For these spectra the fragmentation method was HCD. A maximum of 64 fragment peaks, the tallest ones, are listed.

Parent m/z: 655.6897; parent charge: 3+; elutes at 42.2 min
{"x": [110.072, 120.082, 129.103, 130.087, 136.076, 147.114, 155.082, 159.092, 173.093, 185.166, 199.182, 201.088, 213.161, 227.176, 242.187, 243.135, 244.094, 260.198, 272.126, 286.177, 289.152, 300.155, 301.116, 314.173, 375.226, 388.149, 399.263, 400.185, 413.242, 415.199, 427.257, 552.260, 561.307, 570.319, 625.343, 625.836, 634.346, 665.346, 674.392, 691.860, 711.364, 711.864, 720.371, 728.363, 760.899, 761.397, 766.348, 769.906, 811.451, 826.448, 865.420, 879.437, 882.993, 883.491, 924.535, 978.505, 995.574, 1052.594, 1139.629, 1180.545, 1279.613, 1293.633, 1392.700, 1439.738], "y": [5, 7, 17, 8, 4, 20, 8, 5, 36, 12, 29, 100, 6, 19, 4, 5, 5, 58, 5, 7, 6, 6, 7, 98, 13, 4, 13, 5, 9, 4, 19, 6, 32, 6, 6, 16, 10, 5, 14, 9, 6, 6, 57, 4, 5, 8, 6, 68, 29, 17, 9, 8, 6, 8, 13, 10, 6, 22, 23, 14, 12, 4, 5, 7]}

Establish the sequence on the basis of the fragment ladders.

The uncharged mass of the precursor at m/z 655.6897 (3+) is 1964.047 Da.

Reading the y ions from the C-terminus, with water plus a proton (19.018) as the start:
y1 147.114: +128.096 = K
y2 260.198: +113.084 = L/I
y3 375.226: +115.028 = D
y4 561.307: +186.081 = W
y5 674.392: +113.085 = L/I
y6 811.451: +137.059 = H
y7 924.535: +113.084 = L/I
y8 995.574: +71.039 = A
y9 1052.594: +57.020 = G
y10 1139.629: +87.035 = S
y? 1439.738: +300.109 = possibly H + Y, or N + W (order not shown)
Going from the last y ion to the whole peptide (MH+): 525.32 = residues left unassigned

From a start of one proton (1.007), the b ions read from the N-terminal end:
b2 201.088: +200.081 = possibly A + E (order not shown)
b3 314.173: +113.085 = L/I
b4 427.257: +113.084 = L/I

Given the precursor mass, the b ion at 427.257 and the y ion at 1439.738 break bonds that are 99.07 apart: V

Result: {200.081}LLV{300.109}SGALHLWDLK, incomplete where a mass is shown. I and L are not distinguished.

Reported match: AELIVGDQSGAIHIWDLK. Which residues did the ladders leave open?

200.081 Da is AE, whose residues add up to 200.080.
300.109 Da is GDQ, whose residues add up to 300.107.
Peptide mass: 1964.037 Da (calculated).

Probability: 0.99
Peak identities: b2 (201.088), b3 (314.173), y14²⁺ (769.906), y2 (260.198), y13²⁺ (720.371), a2 (173.093), y4 (561.307), y6 (811.451), internal-LI-CO (199.182), y10 (1139.629), y9 (1052.594), y1 (147.114), internal-LI (227.176), b4 (427.257), y1-H2O (129.103), y15²⁺ (826.448), y11-NH3²⁺ (625.836), y5 (674.392), a4 (399.263), y7 (924.535), y3 (375.226), internal-IV-CO (185.166), y11²⁺ (634.346), y12²⁺ (691.860), y14-NH3²⁺ (761.397), y1-NH3 (130.087), y16²⁺ isotope (883.491), a3 (286.177), y13 (1439.738), internal-GDQ (301.116), y11-H2O²⁺ (625.343), internal-HIWD (552.260), y16²⁺ (882.993), y13-NH3²⁺ (711.864), y8 (995.574), y10²⁺ (570.319), internal-IV (213.161), y13-H2O²⁺ (711.364), internal-EL (243.135), imm. H (110.072), internal-DQ (244.094), internal-VGDQ (400.185), internal-VGD (272.126), y14-H2O²⁺ (760.899), imm. W (159.092), y2-H2O (242.187), internal-IWD (415.199), internal-GDQS (388.149)